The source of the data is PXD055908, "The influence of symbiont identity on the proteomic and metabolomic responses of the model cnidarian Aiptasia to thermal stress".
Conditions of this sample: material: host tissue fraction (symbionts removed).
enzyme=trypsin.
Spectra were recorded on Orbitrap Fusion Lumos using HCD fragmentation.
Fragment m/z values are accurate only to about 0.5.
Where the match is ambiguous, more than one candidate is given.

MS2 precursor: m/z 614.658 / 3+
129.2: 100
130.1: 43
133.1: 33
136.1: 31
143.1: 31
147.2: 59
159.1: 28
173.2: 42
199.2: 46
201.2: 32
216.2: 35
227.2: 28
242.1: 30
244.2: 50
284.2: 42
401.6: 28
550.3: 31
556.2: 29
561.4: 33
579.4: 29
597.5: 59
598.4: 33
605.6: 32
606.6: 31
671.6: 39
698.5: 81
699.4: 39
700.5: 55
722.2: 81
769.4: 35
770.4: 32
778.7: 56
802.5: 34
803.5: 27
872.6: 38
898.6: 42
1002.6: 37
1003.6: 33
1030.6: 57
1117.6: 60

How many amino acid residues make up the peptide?
Residue count: 17.

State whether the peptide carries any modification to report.
Nope.

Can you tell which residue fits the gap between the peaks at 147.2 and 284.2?
The match is histidine (H): gap 137.0, residue mass 137.1.

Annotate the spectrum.
mz,ion
129.2,y1-H2O
147.2,y1
159.1,b2
199.2,y3^2
284.2,y2
556.2,y15-H2O^3
579.4,y5-H2O
597.5,y5
671.6,y12^2
698.5,y6
699.4,y6 iso1
722.2,y13^2
778.7,y14^2
898.6,y8

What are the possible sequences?
ASQLTADKESLTAELHK
Certainty: very strong, 99%

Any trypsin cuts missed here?
Yes; the enzyme missed 1, after K8.